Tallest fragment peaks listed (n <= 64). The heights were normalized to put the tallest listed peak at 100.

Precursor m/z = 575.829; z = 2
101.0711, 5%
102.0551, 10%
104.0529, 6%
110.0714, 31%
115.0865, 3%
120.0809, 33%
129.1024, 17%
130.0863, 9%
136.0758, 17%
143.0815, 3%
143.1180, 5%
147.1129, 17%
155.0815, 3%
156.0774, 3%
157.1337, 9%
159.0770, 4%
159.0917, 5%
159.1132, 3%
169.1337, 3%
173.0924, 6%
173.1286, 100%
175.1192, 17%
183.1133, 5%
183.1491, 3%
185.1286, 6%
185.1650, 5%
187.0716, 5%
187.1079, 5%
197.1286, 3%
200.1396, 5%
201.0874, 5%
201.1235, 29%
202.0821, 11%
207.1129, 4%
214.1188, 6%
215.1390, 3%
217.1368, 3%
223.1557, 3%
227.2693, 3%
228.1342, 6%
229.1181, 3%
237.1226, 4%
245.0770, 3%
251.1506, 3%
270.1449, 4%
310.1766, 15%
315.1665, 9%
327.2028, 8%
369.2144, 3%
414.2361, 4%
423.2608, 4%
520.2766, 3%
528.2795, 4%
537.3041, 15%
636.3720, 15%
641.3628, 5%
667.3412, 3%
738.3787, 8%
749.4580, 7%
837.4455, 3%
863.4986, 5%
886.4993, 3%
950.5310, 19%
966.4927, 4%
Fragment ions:
147.1129 y(1) +K
310.1766 y(2) +Y
423.2608 y(3) +I
537.3041 y(4) +N
636.3720 y(5) +V
749.4580 y(6) +L
863.4986 y(7) +N
950.5310 y(8) +S
201.1235 b(2) +SL
129.1024 y(1)-H2O
130.0863 y(1)-NH3
520.2766 y(4)-NH3
183.1133 b(2)-H2O
270.1449 b(3)-H2O
173.1286 a(2)
200.1396 internal NL-CO
202.0821 internal SN
214.1188 internal VN
228.1342 internal NL
315.1665 internal LSN
327.2028 internal NLV
414.2361 internal SNLV
136.0758 Y immonium
What it could be:
* SLSNLVNIYK (0.99)
Chemical formula: C52H87N13O16
Calculated monoisotopic mass: 1149.6394 Da
Explained intensity: 58%
Bond coverage: 8 of 9
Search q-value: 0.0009
Precursor neutral mass: 1149.643 Da
Peptide ends: one end was not made by the enzyme
Order not fixed by the main ion series: S1-L2

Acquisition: Digestion protease: trypsin. Fragmentation type: HCD.